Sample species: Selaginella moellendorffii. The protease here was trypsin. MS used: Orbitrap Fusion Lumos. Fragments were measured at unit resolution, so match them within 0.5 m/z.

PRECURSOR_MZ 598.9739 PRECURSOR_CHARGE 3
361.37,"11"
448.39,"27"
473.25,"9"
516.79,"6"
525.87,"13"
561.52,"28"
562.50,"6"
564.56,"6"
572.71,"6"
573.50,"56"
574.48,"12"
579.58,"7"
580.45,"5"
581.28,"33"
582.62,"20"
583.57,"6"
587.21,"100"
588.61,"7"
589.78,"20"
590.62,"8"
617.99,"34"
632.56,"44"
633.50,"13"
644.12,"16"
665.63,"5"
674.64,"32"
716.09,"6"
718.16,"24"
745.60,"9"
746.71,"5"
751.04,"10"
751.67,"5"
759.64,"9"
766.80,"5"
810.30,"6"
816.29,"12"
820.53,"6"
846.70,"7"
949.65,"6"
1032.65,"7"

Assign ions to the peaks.
361.37: y3 +TLK, 448.39: y4 +S, 561.52: y5 +L, 632.56: y6 +A, 745.60: y7 +L, 846.70: y8 +T, 588.61: y11²⁺ +EAE, 820.53: b7, 525.87: b9²⁺ +ET, 582.62: b10²⁺ +L, 617.99: b11²⁺ +A, 674.64: b12²⁺ +L, 718.16: b13²⁺ +S, 579.58: y11-H2O²⁺, 644.12: y12-H2O²⁺, 751.04: y14-H2O²⁺, 473.25: b4-H2O, 516.79: b9-H2O²⁺, 573.50: b10-H2O²⁺, 665.63: b12-H2O²⁺, 759.64: b14-H2O²⁺, 816.29: b15-H2O²⁺, 562.50: y5 M+1, 633.50: y6 M+1, 746.71: y7 M+1

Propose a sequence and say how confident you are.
{"EM(ox)TLEEAETLALSTLK": "99%"}